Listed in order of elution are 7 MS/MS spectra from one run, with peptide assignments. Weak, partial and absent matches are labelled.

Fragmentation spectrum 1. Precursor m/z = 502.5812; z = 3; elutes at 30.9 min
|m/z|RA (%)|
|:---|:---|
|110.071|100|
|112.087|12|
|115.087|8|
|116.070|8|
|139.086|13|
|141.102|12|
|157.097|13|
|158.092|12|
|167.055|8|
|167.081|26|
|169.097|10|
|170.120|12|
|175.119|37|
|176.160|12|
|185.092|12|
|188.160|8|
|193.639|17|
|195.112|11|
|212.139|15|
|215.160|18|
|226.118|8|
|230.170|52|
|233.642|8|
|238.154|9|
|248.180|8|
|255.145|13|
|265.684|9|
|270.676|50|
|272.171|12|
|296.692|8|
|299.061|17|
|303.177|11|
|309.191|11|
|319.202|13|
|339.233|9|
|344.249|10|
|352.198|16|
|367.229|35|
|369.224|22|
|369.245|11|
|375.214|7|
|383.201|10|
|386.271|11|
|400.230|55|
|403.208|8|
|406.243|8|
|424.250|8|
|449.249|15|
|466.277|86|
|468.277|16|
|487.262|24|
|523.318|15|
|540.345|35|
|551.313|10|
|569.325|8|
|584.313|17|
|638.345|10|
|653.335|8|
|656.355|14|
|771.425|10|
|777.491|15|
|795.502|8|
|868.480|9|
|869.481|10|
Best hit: (tmt)-HTTSVS(ph)PSPAGR
How sure: almost certain
Protein: Dedicator of cytokinesis protein 4 (DOCK4, Q8N1I0)
Measured neutral mass: 1504.722 Da
Labelled peaks:
imm. H: 110.071
y4: 400.230
whole tag: 230.170
y1: 175.119
b1: 367.229
y5: 487.262
y6: 584.313
b2: 468.277
b4: 656.355
imm. R-NH3: 112.087
y1-NH3: 158.092
y3: 303.177
b4-H2O: 638.345
b3-H2O: 551.313
y4-NH3: 383.201
a1: 339.233
y7-H3PO4: 653.335
int PAG: 226.118
b3: 569.325

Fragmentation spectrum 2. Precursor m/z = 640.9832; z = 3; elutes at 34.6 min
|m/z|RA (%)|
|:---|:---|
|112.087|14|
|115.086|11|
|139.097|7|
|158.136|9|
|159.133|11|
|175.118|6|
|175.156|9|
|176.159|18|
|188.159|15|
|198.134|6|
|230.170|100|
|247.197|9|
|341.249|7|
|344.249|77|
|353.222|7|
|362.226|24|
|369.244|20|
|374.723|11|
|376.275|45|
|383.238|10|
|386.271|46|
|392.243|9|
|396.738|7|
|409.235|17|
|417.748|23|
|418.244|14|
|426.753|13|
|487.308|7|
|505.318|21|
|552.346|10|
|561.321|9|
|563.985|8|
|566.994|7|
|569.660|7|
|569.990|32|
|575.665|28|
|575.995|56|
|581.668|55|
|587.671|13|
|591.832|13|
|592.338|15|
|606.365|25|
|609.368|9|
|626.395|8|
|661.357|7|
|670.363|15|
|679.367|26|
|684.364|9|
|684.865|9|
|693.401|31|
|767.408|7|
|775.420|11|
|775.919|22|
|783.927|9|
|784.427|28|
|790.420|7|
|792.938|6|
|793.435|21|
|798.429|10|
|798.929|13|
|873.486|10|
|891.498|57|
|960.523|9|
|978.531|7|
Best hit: (tmt)-RPSGRS(ph)PT(ph)STEK(tmt)
How sure: about even
Alternative assignments: (tmt)-RPS(ph)GRSPT(ph)STEK(tmt) (less likely); (tmt)-RPS(ph)GRS(ph)PTSTEK(tmt) (less likely); (tmt)-RPSGRS(ph)PTS(ph)TEK(tmt) (less likely)
The peaks do not settle the modification site.
Protein: Pleckstrin homology domain-containing family G member 3 (PLEKHG3, A1L390)
Measured neutral mass: 1919.928 Da
Labelled peaks (first sequence):
whole tag: 230.170
b1: 386.271
y1: 376.275
y4: 693.401
y3: 606.365
y2: 505.318
imm. R-NH3: 112.087
b6-H3PO4^2: 426.753
b3-H2O: 552.346
b5-H2O^2: 383.238
y6-H3PO4: 873.486
b5^2: 392.243
b4-H2O: 609.368
y2-H2O: 487.308

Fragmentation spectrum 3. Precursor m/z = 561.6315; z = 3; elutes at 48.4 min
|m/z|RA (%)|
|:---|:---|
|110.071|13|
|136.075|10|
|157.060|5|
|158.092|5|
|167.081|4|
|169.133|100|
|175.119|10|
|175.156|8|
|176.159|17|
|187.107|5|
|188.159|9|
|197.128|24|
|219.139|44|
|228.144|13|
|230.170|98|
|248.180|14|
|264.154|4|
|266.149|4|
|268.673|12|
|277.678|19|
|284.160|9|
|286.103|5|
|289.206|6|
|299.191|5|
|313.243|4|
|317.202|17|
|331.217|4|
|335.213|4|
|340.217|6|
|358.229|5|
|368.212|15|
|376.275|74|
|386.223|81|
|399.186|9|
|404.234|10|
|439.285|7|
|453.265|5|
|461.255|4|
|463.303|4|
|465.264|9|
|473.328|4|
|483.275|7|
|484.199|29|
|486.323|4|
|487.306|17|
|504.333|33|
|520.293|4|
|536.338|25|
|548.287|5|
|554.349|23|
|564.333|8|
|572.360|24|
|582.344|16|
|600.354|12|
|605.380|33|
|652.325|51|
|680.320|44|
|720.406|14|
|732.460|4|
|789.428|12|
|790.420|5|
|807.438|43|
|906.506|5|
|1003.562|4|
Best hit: (tmt)-SS(ph)PVPVSDTQK(tmt)
How sure: almost certain
Protein: Nucleolar protein 8 (NOL8, Q76FK4)
Measured neutral mass: 1681.873 Da
Labelled peaks:
int PV-CO: 169.133
whole tag: 230.170
b2-H3PO4: 386.223
y1: 376.275
a4: 652.325
b4: 680.320
y5: 807.438
y2: 504.333
y3: 605.380
b2: 484.199
int PV: 197.128
y2-NH3: 487.306
b1: 317.202
b4-H3PO4: 582.344
y8^3: 368.212
y4: 720.406
y5-H2O: 789.428
int PVS: 284.160
int PVSD: 399.186
b3-H3PO4: 483.275
a1: 289.206
int VS: 187.107
y6: 906.506
y2-H2O: 486.323
y7: 1003.562
int PVS-H2O: 266.149

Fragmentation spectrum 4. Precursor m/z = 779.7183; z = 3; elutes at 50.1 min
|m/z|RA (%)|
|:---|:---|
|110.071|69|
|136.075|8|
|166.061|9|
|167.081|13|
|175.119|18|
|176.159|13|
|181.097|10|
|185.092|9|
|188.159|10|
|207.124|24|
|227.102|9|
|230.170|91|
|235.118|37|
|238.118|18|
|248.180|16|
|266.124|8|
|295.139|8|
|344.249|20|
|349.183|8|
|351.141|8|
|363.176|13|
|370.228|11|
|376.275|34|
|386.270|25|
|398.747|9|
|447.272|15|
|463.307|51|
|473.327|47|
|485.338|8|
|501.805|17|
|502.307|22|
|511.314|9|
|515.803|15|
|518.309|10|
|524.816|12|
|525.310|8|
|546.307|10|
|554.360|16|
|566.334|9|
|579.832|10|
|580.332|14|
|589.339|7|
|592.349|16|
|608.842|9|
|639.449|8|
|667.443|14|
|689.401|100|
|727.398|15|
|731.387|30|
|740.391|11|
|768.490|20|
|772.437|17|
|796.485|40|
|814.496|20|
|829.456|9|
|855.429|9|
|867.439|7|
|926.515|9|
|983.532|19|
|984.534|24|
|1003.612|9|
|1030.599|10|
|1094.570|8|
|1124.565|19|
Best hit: (tmt)-RVS(ph)LEPHQGPGT(ph)PESK(tmt)
How sure: almost certain
Protein: Nuclear mitotic apparatus protein 1 (NUMA1, Q14980)
Measured neutral mass: 2336.133 Da
Labelled peaks:
y4: 689.401
whole tag: 230.170
imm. H: 110.071
y2: 463.307
b5-H3PO4: 796.485
int PH: 235.118
y1: 376.275
b1: 386.270
int PH-CO: 207.124
y8-H3PO4: 983.532
y5-H3PO4: 772.437
b3-H3PO4: 554.360
y3: 592.349
b7-H3PO4^2: 515.803
b6-H3PO4^2: 447.272
b8-H3PO4^2+i: 580.332
b4-H3PO4: 667.443
int PHQ: 363.176
b8-H3PO4^2: 579.832
b7-H3PO4: 1030.599
y6-H3PO4: 829.456
b5-H3PO4^2: 398.747
y7-H3PO4: 926.515
int EP: 227.102
int HQ: 266.124
b2: 485.338

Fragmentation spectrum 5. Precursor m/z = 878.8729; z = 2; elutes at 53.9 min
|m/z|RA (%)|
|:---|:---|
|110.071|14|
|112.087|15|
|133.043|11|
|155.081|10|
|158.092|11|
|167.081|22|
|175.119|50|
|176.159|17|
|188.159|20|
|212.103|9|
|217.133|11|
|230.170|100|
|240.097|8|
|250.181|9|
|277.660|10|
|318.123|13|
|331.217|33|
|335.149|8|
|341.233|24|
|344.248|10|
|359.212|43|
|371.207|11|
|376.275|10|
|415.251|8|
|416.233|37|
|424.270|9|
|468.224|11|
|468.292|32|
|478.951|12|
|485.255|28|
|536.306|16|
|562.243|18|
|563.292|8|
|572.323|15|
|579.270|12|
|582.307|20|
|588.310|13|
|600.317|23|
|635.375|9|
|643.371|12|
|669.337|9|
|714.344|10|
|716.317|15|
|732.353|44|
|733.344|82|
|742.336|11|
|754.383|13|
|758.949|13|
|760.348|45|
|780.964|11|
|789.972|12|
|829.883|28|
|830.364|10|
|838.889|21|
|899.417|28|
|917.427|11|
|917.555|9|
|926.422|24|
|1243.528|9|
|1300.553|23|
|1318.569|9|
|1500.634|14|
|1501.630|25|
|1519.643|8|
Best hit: (tmt)-EGPSC(cam)PS(ph)PGPFC(cam)R
How sure: almost certain
Protein: C2 domain-containing protein 3 (C2CD3, Q4AC94)
Measured neutral mass: 1755.731 Da
Labelled peaks:
whole tag: 230.170
y6: 733.344
y1: 175.119
b5: 760.348
a5: 732.353
b1: 359.212
b2: 416.233
a1: 331.217
y8-H3PO4: 899.417
parent-H3PO4^2: 829.883
b7-H3PO4: 926.422
b4: 600.317
y12-H3PO4: 1300.553
b4-H2O: 582.307
y4-NH3: 562.243
y6-NH3: 716.317
imm. R-NH3: 112.087
a4: 572.323
y2-NH3: 318.123
y4: 579.270
y1-NH3: 158.092
b5-H2O: 742.336
imm. C(cam): 133.043
int GP: 155.081
y11-H3PO4: 1243.528
y2: 335.149

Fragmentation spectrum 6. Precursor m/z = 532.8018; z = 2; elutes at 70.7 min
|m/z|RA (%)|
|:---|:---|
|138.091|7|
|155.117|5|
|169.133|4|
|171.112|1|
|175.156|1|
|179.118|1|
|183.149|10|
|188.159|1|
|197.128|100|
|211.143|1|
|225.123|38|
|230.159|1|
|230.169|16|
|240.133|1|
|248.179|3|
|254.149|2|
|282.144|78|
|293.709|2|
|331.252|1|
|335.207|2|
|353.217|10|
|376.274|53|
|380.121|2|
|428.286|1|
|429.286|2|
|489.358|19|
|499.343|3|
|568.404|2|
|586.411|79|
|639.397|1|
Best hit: (ac)-S(ph)IGVPIK(tmt)
How sure: almost certain
Protein: Small nuclear ribonucleoprotein Sm D3 (SNRPD3, P62318)
Measured neutral mass: 1063.589 Da
Labelled peaks:
int VP: 197.128
y3: 586.411
b3-H3PO4: 282.144
y1: 376.274
b2-H3PO4: 225.123
y2: 489.358
whole tag: 230.169
int PI-CO: 183.149
int VP-CO: 169.133
int GVP: 254.149
y3-H2O: 568.404
b3: 380.121
int PI: 211.143
int IG: 171.112

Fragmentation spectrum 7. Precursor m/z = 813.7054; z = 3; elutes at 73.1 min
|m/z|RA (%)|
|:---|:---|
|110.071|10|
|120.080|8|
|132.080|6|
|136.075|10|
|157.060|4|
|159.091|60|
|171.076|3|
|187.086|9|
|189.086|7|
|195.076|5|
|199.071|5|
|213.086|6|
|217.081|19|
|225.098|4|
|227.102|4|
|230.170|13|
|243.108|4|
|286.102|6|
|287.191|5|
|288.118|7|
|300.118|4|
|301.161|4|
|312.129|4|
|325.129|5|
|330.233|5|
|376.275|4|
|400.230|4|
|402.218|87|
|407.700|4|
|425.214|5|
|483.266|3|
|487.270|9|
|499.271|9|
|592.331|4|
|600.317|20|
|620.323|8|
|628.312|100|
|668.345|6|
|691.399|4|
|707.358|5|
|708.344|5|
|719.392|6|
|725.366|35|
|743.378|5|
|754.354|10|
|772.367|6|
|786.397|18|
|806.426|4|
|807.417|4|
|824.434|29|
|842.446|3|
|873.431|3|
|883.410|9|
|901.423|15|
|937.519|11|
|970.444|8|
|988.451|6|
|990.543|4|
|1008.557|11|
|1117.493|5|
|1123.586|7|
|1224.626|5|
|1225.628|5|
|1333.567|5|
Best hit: (tmt)-GDPEWSSETDALVGSRLS(ph)HS
How sure: more likely than not
Alternative assignments: (tmt)-GDPEWSSETDALVGS(ph)RLSHS (less likely)
The peaks do not settle the modification site.
Protein: Transmembrane protein 179B (TMEM179B, Q7Z7N9)
Measured neutral mass: 2438.094 Da
Labelled peaks (first sequence):
b4: 628.312
b2: 402.218
imm. W: 159.091
y7-H3PO4: 725.366
y8-H3PO4: 824.434
a4: 600.317
int SE: 217.081
b6: 901.423
whole tag: 230.170
y10-H3PO4: 1008.557
y9-H3PO4: 937.519
imm. H: 110.071
b6-H2O: 883.410
b3: 499.271
b7-H2O: 970.444
int SE-CO: 189.086
int TDA: 288.118
y11-H3PO4: 1123.586
int DP: 213.086
b7: 988.451
y6-H3PO4: 668.345
int SE-H2O: 199.071
b1: 287.191
b10: 1333.567
y12-H3PO4+i: 1225.628
b8: 1117.493
y4-H3PO4: 425.214
y12-H3PO4: 1224.626
y2: 243.108
y3-H3PO4: 312.129
int VGSR: 400.230
int GSR: 301.161
int PE: 227.102
y2-H2O: 225.098
a6: 873.431

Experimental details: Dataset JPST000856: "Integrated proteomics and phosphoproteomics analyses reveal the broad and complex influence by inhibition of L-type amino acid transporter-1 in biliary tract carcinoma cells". The sample was sourced from Homo sapiens. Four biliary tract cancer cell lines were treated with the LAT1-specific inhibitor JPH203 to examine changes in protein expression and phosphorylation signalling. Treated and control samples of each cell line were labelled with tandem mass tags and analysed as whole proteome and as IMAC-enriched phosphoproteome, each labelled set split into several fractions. The sample: strain: KKU-100; material: biliary tract cancer cells; extract: IMAC phosphopeptide enrichment. The digest was prepared with trypsin. Analysis was carried out on Q Exactive.